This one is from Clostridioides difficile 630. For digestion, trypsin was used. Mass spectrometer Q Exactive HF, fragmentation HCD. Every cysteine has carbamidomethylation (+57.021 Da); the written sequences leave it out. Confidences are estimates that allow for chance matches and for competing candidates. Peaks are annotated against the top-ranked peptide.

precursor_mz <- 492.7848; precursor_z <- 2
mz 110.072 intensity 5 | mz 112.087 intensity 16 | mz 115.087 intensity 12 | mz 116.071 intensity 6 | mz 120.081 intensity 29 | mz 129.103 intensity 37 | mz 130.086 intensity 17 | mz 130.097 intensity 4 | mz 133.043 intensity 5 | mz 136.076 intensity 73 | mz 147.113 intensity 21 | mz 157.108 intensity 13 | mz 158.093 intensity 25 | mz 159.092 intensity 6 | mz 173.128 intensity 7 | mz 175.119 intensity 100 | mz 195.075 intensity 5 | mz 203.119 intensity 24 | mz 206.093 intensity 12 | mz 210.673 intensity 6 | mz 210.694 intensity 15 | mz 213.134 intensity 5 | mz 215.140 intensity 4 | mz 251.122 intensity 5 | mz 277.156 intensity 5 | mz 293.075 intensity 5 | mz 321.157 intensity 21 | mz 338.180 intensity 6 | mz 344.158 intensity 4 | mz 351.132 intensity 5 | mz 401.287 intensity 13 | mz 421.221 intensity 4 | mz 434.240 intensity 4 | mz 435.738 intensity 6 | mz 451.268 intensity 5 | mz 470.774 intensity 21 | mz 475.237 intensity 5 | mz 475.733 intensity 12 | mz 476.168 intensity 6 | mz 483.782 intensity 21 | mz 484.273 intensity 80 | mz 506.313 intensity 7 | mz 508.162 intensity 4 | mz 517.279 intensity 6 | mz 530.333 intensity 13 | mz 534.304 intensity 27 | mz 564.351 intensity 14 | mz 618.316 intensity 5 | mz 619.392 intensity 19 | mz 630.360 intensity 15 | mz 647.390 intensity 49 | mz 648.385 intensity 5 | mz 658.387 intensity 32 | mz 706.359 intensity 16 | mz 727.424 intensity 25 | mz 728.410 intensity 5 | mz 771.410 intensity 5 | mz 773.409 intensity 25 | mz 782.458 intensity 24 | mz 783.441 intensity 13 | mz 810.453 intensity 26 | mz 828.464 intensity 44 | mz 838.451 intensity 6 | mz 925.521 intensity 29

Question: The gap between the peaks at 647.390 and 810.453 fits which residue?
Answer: The spacing comes out at 163.063. That corresponds to tyrosine (Y), residue mass 163.063.

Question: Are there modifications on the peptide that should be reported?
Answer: No, there is none to report.

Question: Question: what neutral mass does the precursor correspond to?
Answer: Evaluating 2 × (m/z − 1.00728) gives 983.555 Da.

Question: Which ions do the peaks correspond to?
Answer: y1 (175.12); y2 (338.18); y3 (451.27); y4 (564.35); y5 (727.42); y6 (828.46); b3 (421.22); b4 (534.30); b5 (647.39); b6 (810.45); y1-H2O (157.11); y1-NH3 (158.09); y2-NH3 (321.16); y3-NH3 (434.24); b4-NH3 (517.28); b5-NH3 (630.36); a4 (506.31); a5 (619.39); a6 (782.46); p-H2O(2+) (483.78); p-NH3(2+) (484.27); YL internal (277.16); imm. R-NH3 (112.09); imm. Y (136.08)

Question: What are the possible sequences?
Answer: RTYLLYR (very strong, 99%)

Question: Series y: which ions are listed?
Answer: y1, y2, y3, y4, y5 and y6.

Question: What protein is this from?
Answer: Conjugative transposon protein Tn1549-like, CTn5-Orf27 (CD630_18680, Q187H8), residues 86 to 92.